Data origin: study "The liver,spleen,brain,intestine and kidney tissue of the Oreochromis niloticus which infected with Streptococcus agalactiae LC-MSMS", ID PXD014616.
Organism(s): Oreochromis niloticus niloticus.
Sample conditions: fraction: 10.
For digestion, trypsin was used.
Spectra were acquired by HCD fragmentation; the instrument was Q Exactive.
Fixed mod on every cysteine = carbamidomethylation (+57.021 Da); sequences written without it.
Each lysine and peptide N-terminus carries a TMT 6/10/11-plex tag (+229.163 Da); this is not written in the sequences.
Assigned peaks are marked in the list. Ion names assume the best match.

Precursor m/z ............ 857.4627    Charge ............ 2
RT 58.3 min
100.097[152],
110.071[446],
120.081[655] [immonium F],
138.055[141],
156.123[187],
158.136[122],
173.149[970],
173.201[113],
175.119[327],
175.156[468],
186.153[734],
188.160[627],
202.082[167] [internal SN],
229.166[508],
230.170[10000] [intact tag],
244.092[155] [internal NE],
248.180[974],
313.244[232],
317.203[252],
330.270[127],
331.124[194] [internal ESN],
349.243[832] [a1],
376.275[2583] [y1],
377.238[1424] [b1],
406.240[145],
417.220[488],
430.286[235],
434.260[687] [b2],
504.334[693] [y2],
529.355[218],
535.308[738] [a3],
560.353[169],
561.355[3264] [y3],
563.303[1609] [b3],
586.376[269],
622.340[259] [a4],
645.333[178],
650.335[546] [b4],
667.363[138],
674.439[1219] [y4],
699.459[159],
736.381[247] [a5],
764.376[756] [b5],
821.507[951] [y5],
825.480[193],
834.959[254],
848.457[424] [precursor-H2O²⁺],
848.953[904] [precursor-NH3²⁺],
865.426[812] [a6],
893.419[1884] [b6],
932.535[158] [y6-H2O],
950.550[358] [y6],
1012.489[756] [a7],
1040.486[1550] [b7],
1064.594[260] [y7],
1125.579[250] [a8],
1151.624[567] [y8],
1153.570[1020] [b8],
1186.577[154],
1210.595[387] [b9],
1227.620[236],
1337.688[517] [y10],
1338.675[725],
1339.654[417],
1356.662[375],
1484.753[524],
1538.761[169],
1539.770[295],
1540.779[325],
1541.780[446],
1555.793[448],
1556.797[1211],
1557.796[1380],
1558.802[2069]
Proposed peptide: FGESNEFIGQK
Probability correct: 99%
Formula: C72[13C]8H122N16[15N]2O23; Error: -1.8 ppm; Intensity explained: 68%; Source protein: Triosephosphate isomerase (TPI1, A0A669FC11); Measured neutral mass: 1712.911 Da; Specificity: one end was not made by the enzyme; Order not fixed by the main ion series: none